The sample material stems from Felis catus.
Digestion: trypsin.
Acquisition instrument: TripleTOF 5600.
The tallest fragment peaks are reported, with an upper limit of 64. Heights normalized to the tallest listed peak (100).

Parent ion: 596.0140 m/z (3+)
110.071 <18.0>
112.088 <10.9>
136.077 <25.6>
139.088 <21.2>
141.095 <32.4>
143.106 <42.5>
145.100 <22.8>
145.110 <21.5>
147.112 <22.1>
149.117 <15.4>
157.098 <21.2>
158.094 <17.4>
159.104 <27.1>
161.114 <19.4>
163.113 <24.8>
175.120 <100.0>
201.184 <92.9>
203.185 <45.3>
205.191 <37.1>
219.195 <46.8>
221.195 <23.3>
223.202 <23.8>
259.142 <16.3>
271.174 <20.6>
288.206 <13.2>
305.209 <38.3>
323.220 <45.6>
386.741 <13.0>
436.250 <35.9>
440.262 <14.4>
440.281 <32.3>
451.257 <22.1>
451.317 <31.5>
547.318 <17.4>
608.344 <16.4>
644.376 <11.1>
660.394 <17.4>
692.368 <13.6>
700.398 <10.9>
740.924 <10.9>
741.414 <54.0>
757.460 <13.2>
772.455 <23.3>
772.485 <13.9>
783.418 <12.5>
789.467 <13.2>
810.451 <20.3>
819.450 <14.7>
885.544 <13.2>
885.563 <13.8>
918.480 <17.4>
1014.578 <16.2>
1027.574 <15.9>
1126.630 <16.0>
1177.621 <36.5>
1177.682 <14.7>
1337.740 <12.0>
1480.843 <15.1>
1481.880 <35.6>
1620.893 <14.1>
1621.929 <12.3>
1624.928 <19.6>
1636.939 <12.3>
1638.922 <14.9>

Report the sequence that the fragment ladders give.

From precursor m/z 596.0140 and charge 3+, the neutral mass comes to 1785.020 Da.

Starting from water plus a proton (19.018), the y series reads from the C-terminus:
y1 175.120: +156.102 = R
y ion 547.318: +372.198 = residues left unassigned
y ion 660.394: +113.076 = L/I
y ion 918.480: +258.086 = a mass that would fit E + E
Delta (MH+ - last y): 867.55 = a gap (could be K(+304.21) + M, after taking off the terminal +304.21, in either order)

With a proton (1.007) as the starting point, the b ladder from the N-terminus reads:
b1 436.250: +435.243 = M with the terminal +304.21
b ion 1126.630: +690.380 = residues left unassigned

Between the cleavages of b 436.250 and y 918.480, by the precursor mass: 432.30 = K(+304.21)

Result: (itraq8)-MK(itraq8)<258.086>L<372.198>R, incomplete where a mass is shown. L = Leu or Ile.

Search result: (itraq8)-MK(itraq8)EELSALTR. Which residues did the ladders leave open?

EE weighs 258.085, for the gap of 258.086.
SALT weighs 372.201, for the gap of 372.198.
Whole peptide: calculated 1785.028 Da, measured 1785.020.

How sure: secure
Annotated peaks: 158.094 (y1-NH3), 175.120 (y1), 259.142 (y2-NH3), 305.209 (intact tag), 436.250 (b1), 547.318 (y5), 660.394 (y6), 918.480 (y8), 1126.630 (b4)